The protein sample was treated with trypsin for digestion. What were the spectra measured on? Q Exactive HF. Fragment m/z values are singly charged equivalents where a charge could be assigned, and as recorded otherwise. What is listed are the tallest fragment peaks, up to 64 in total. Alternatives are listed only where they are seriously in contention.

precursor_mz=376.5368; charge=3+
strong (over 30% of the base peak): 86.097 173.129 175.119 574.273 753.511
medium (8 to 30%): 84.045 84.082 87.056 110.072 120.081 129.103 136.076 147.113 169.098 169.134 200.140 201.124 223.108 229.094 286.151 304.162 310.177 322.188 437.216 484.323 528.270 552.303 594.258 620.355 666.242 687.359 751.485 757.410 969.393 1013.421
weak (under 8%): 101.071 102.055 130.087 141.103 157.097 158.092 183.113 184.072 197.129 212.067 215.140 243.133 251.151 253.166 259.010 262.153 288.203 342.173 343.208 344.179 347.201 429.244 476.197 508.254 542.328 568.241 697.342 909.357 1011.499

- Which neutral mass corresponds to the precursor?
  With 1.00728 as the proton mass, (m/z − 1.00728) × 3 = 1126.589 Da.

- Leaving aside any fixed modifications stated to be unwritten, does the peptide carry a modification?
  Yes. On the peptide: formylation on S7.

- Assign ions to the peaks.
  [(86.10, "immonium L/I"), (574.27, "y4"), (175.12, "y1"), (687.36, "y5"), (110.07, "immonium H"), (120.08, "immonium F"), (437.22, "y3"), (87.06, "immonium N"), (322.19, "y2"), (158.09, "y1-NH3"), (344.18, "y5++"), (1011.50, "y8-NH3")]

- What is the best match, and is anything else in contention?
  * VNNIIHS(fo)FR - probable

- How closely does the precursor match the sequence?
  The calculated m/z is 376.5367, so the error is +0.2 ppm.

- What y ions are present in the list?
  y1, y2, y3, y4 and y5.

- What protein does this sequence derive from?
  Translationally-controlled tumor protein homolog (SMACR_08885, A0A8S9A393), residues 65 to 73.